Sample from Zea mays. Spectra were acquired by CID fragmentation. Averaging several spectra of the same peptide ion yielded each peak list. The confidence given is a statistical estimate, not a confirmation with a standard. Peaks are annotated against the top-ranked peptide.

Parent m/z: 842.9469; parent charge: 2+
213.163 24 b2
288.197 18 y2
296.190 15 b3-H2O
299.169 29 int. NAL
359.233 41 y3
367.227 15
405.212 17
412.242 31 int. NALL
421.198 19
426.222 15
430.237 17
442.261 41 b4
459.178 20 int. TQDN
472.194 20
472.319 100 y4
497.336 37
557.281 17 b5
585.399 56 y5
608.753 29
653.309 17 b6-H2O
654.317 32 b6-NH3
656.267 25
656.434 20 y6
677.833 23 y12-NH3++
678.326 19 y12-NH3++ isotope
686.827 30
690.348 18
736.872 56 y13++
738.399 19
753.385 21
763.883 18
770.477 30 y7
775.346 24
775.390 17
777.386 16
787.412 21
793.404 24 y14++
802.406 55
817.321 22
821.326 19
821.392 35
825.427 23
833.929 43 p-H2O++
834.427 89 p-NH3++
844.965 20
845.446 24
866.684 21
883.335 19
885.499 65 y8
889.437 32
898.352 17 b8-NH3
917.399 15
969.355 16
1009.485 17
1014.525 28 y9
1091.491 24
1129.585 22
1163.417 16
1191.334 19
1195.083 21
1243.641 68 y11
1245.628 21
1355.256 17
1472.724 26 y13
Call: VLTQDNEDNALLAIR - very high, 99%
PTMs: none | Chemical formula: C71H121N21O26 | Calculated monoisotopic mass: 1683.8792 Da | Cleavages seen: 12 of 14